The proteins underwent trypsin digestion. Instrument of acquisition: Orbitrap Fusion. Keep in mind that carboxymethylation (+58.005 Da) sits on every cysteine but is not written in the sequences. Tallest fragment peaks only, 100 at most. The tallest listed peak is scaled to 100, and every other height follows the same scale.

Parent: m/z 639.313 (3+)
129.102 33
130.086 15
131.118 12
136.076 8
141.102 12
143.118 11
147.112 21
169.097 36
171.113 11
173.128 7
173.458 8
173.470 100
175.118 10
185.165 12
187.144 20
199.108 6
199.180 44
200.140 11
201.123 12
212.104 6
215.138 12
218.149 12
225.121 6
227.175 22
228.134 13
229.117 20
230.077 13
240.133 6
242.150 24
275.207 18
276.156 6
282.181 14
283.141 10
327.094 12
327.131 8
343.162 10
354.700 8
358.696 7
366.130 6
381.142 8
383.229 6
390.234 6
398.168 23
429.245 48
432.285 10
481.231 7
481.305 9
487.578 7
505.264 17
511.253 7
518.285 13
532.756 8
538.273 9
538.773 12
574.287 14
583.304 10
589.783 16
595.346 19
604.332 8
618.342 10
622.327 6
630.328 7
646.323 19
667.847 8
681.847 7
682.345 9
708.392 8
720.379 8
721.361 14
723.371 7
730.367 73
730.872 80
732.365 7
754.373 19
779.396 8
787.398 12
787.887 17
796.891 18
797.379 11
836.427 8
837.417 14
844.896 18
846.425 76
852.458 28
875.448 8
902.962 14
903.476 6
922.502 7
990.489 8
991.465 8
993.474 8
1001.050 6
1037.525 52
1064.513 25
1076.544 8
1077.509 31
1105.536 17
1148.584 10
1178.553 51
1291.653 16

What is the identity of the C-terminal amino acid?
Lysine, symbol K.

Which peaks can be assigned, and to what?
147.112 (y1 +K) | 275.207 (y2 +K) | 390.234 (y3 +D) | 505.264 (y4 +D) | 618.342 (y5 +L) | 875.448 (y7 +QE) | 990.489 (y8 +D) | 1077.509 (y9 +S) | 1178.553 (y10 +T) | 589.783 (y10 2+) | 1291.653 (y11 +I) | 646.323 (y11 2+) | 681.847 (y12 2+ +A) | 730.367 (y13 2+ +P) | 787.398 (y14 2+ +N) | 844.896 (y15 2+ +D) | 228.134 (b3 +GGI) | 343.162 (b4 +D) | 129.102 (y1-H2O) | 130.086 (y1-NH3) | 720.379 (b8-H2O) | 721.361 (b8-NH3) | 200.140 (a3) | 282.181 (PAI internal) | 283.141 (NPA internal) | 327.131 (DNP internal) | 383.229 (PAIT internal) | 398.168 (DNPA internal) | 682.345 (y12 2+ isotope) | 730.872 (y13 2+ isotope)

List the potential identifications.
GGIDNPAITSDQELDDKK
Reliability: 99%

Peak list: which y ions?
y1, y2, y3, y4, y5, y7, y8, y9, y10, y11, y12, y13, y14 and y15.

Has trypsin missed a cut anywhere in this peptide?
No cut occurred after K17, so the count is 1.

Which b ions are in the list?
b3 and b4.

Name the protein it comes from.
Rho GTPase-activating protein 5 (ARHGAP5, Q13017), residues 1209 to 1226.